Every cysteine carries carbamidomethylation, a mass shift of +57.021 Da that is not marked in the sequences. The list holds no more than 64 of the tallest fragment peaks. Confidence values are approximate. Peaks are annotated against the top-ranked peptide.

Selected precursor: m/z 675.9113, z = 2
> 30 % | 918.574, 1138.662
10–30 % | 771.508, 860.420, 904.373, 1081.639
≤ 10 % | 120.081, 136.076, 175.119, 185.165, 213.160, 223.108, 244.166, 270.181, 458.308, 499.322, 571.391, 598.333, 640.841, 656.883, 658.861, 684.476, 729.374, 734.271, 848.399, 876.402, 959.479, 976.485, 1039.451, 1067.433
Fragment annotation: 120.081 imm F; 136.076 imm Y; 175.119 y1+; 185.165 a2+; 213.160 b2+; 270.181 b3+; 458.308 y4+; 571.391 y5+; 684.476 y6+; 771.508 y7+; 918.574 y8+; 1081.639 y9+; 1138.662 y10+
Best hit: LVGYFSLLGLLR
Certainty: 99%
Next best: n/a
Mods: none
Monoisotopic mass: 1349.8071 Da
Precursor mass error: +0.7 ppm
Matched intensity: 72%
Measured neutral mass: 1349.808 Da

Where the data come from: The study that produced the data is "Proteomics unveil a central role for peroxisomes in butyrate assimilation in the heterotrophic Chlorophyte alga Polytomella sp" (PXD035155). This one is from Polytomella sp. SAG 198.80. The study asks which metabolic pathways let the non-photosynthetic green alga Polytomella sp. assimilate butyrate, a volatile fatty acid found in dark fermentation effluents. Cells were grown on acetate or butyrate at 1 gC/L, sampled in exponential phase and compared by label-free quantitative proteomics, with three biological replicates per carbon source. Conditions of this sample: strain: SAG 198.80; material: cells; medium: HAP medium with acetate (1 gC/L); time: exponential growth phase. Digestion was done with trypsin. Analysis was carried out on Q Exactive HF.